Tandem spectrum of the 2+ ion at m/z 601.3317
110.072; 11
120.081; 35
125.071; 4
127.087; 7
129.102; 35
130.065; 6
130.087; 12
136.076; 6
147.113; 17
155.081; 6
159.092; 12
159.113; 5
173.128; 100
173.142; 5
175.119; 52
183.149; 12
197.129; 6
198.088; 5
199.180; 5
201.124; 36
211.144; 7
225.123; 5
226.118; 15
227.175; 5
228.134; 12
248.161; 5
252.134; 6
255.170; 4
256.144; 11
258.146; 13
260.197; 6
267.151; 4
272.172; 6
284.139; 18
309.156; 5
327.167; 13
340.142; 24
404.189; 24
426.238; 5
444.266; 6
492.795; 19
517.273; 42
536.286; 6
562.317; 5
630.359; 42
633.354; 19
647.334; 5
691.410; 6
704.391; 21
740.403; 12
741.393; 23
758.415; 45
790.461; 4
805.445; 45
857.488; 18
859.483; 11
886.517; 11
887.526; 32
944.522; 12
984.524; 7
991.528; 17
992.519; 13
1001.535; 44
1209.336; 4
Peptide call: SLGSVQLINDR
Confidence: fair, 75%
Not ruled out: SLGSVQLINN[Deamidated]R - speculative, 10%
More than one peptide fits the precursor and some of the fragments.
Peak assignments for the first candidate:
  175.119 y1 +R
  404.189 y3 +ND
  517.273 y4 +I
  630.359 y5 +L
  758.415 y6 +Q
  857.488 y7 +V
  944.522 y8 +S
  1001.535 y9 +G
  201.124 b2 +SL
  258.146 b3 +G
  740.403 y6-18
  741.393 y6-17
  984.524 y9-17
  327.167 b4-18
  426.238 b5-18
  173.128 a2
  199.180 internal-LI-28
  227.175 internal-LI
  228.134 internal-VQ

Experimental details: The biological source of the sample is Homo sapiens. Peptides were produced with trypsin as the protease. Fragmentation was done with HCD.